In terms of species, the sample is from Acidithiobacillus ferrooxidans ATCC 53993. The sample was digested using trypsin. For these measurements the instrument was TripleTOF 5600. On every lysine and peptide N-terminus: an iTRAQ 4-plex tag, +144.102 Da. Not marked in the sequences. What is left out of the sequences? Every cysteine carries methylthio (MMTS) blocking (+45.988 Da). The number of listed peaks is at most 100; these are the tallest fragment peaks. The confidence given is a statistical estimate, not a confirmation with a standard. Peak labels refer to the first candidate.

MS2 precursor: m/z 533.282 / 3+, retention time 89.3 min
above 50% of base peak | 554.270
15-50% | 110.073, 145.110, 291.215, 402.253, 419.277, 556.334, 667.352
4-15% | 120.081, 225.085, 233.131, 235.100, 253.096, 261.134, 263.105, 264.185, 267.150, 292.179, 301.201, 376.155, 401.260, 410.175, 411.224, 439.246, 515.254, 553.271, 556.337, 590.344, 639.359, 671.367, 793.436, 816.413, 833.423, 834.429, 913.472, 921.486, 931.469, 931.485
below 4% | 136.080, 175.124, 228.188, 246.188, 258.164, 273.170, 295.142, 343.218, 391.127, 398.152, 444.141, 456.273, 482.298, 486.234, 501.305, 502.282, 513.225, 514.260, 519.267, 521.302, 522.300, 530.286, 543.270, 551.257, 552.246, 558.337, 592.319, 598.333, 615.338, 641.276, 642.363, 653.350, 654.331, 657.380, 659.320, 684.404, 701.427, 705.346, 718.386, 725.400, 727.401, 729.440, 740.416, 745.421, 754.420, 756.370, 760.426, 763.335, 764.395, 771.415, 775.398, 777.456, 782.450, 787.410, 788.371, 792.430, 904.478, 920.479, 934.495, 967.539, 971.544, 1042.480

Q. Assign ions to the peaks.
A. 110.073 is imm H; 120.081 is imm F; 145.110 is whole tag; 253.096 is int. DH; 264.185 is a1+; 291.215 is y1+; 292.179 is b1+; 401.260 is y2-H2O+; 402.253 is y2-NH3+; 419.277 is y2+; 439.246 is b2+; 554.270 is b3+; 556.334 is y3+; 639.359 is a4+; 653.350 is y4-H2O+; 654.331 is y4-NH3+; 667.352 is b4+; 671.367 is y4+; 764.395 is b5+; 816.413 is y5-H2O+; 834.429 is y5+; 913.472 is y6-H2O+; 931.469 is y6+; 1042.480 is b7+

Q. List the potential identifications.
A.
1) FFDLPYDHQK (0.99)

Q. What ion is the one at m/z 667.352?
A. m/z 667.352 corresponds to b4+, i.e. the first 4 residues (FFDL), charge 1+.

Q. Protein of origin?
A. phospholipase C (DN052_14520, A0A2W1KLD3), residues 261 to 270.